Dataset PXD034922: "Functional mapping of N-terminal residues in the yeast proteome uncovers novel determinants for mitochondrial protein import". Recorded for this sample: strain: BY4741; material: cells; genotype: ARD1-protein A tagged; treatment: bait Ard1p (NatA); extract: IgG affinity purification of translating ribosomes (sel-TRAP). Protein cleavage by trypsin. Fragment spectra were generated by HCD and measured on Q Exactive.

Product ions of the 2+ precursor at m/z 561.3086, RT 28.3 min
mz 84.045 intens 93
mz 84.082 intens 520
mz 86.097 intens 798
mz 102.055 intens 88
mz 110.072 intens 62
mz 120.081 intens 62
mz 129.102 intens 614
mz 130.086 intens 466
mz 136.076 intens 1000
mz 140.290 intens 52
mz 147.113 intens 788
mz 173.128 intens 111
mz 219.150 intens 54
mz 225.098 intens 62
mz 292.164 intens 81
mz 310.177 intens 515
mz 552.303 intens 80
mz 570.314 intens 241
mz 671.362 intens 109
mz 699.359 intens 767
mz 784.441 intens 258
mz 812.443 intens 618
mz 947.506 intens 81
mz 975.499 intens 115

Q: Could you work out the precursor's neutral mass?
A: It comes to 1120.603 Da, via (m/z − 1.00728) × 2.

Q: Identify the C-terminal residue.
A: Residue: lysine (K).

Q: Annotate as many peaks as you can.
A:
m/z 147.113: y1 +K
m/z 310.177: y2 +Y
m/z 552.303: y4 +EL
m/z 570.314: b4
m/z 699.359: b5 +E
m/z 812.443: b6 +L
m/z 975.499: b7 +Y
m/z 129.102: y1-H2O
m/z 130.086: y1-NH3
m/z 292.164: y2-H2O
m/z 947.506: y7-H2O
m/z 671.362: a5
m/z 84.045: immonium E-H2O
m/z 84.082: immonium K-NH3
m/z 86.097: immonium L/I
m/z 102.055: immonium E
m/z 136.076: immonium Y

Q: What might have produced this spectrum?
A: RIWNELYK [0.98]

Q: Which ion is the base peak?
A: For m/z 136.076, the assignment is immonium Y: the immonium ion of tyrosine.

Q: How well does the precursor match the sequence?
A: The deviation from the calculated m/z of 561.3087 is -0.3 ppm.

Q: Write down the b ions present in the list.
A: b4, b5, b6 and b7.

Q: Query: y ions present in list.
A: y1, y2 and y4.